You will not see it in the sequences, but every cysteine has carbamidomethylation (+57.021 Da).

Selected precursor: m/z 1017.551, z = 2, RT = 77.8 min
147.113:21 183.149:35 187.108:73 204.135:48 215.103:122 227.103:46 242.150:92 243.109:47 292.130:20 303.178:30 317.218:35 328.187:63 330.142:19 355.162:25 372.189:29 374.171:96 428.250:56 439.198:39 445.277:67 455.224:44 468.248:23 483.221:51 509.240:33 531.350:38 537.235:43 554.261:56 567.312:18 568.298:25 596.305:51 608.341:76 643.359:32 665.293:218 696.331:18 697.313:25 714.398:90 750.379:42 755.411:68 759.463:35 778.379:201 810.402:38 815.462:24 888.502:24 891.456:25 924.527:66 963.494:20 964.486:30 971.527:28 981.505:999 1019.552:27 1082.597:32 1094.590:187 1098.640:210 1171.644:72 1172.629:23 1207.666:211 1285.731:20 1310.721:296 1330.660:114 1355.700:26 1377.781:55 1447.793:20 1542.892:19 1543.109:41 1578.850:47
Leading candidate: DVIQNSGILIPEFYQIGK, confident
Modifications: none
Calculated mass: 2033.0833 Da
Observed mass: 2033.087 Da
Fragment assignments: [(147.11, "y1"), (187.11, "a2"), (204.14, "y2"), (215.10, "b2"), (227.10, "int PE"), (242.15, "int IQ"), (243.11, "int QN"), (292.13, "int YQ"), (317.22, "y3"), (328.19, "b3"), (330.14, "int QNS"), (372.19, "int NSGI"), (374.17, "int PEF"), (428.25, "y4-NH3"), (439.20, "int FYQ"), (445.28, "y4"), (537.24, "int PEFY"), (608.34, "y5"), (665.29, "int PEFYQ"), (696.33, "b7-H2O"), (697.31, "b7-NH3"), (755.41, "y6"), (778.38, "int PEFYQI"), (810.40, "b8-NH3"), (963.49, "y8-H2O"), (964.49, "y8-NH3"), (981.51, "y8"), (1094.59, "y9"), (1207.67, "y10"), (1377.78, "y12"), (1447.79, "y13-NH3"), (1578.85, "y14")]

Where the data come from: Experimental condition: organism: Treponema phagedenis; material: cell pellet. Enzyme: trypsin. Mass spectrometer: Q Exactive.